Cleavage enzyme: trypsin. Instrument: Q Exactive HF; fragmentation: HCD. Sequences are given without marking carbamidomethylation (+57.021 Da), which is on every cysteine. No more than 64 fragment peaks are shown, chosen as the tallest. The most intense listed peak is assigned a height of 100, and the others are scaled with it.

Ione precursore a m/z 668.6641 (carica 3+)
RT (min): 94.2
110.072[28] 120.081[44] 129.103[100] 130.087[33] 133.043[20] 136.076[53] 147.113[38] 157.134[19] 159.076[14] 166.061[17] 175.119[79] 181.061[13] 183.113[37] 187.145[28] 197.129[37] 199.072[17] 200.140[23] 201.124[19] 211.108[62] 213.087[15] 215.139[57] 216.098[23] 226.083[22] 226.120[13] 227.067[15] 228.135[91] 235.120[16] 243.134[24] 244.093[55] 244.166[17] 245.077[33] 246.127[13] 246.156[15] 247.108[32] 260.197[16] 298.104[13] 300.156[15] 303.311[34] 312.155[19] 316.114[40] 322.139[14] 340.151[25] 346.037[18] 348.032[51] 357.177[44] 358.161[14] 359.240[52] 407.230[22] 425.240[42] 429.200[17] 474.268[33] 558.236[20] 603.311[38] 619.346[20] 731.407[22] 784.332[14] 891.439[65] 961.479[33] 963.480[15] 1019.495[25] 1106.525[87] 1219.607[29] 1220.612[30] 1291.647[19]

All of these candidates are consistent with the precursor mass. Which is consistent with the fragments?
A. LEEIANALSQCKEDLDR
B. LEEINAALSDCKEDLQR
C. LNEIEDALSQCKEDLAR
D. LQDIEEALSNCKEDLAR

(C)

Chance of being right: 99%
Fragment ions: 133.043 [imm. C(cam)]; 175.119 [y1]; 200.140 [a2]; 211.108 [b2-NH3]; 228.135 [b2]; 246.156 [y2]; 298.104 [internal EDA-H2O]; 300.156 [internal DAL]; 316.114 [internal EDA]; 340.151 [b3-NH3]; 357.177 [b3]; 358.161 [internal IED]; 359.240 [y3]; 429.200 [internal IEDA]; 474.268 [y4]; 603.311 [y5]; 731.407 [y6]; 891.439 [y7]; 1019.495 [y8]; 1106.525 [y9]; 1219.607 [y10]; 1220.612 [y10 isotope]